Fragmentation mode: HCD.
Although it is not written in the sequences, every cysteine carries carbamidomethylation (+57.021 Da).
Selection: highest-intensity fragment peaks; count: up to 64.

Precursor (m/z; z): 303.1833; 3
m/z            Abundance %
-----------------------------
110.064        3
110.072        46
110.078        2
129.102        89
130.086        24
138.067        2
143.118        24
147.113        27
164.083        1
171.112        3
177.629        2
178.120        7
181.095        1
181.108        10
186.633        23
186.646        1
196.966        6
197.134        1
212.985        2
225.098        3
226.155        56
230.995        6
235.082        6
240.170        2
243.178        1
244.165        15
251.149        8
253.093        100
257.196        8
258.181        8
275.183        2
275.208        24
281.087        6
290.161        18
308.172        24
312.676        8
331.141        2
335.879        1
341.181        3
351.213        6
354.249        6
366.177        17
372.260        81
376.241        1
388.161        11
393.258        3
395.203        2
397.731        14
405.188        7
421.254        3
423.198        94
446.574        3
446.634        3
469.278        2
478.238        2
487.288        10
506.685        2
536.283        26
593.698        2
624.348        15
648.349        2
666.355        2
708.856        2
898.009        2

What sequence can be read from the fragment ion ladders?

The precursor at m/z 303.1833 with charge 3+ has a neutral mass of 906.528 Da.

y ladder from the C-terminus, baseline water + proton = 19.018:
y1 147.113: +128.095 = K
y2 275.208: +128.095 = K
y3 372.260: +97.052 = P
y4 487.288: +115.028 = D
y5 624.348: +137.060 = H
How far from the last y ion to MH+? 283.19 = a stretch that the mass alone does not identify

The b-ion series, read from the N-terminus, with a start of 1.007 (one proton):
b2 171.112: +170.105 = a gap, perhaps A + V, or G + L/I
b4 421.254: +250.142 = a gap, perhaps H + L/I
b5 536.283: +115.029 = D
Delta mass, final b ion to full peptide (MH+ minus water): 353.24 = a stretch that the mass alone does not identify

b 171.112 plus y 624.348 differs from the neutral mass plus two protons by 113.08 = L/I

Together the steps give [170.105]LHDPKK, with each open stretch written as its mass. Each L may be isoleucine.

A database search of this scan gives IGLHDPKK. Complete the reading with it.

- IG: calculated 170.106, observed 170.105
Its calculated mass is 906.529 Da, and the precursor gives 906.528.

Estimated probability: 99%
Annotated peaks: 147.113 [y1], 275.208 [y2], 372.260 [y3], 186.633 [y3++], 487.288 [y4], 624.348 [y5], 312.676 [y5++], 397.731 [y7++], 171.112 [b2], 421.254 [b4], 536.283 [b5], 129.102 [y1-H2O], 130.086 [y1-NH3], 257.196 [y2-H2O], 258.181 [y2-NH3], 354.249 [y3-H2O], 178.120 [y3-NH3++], 469.278 [y4-H2O], 143.118 [a2], 393.258 [a4], 225.098 [HD-CO internal], 226.155 [PK internal], 251.149 [LH internal], 253.093 [HD internal], 308.172 [GLH internal], 341.181 [DPK internal], 366.177 [LHD internal], 423.198 [GLHD internal], 478.238 [HDPK internal], 110.072 [Imm-H]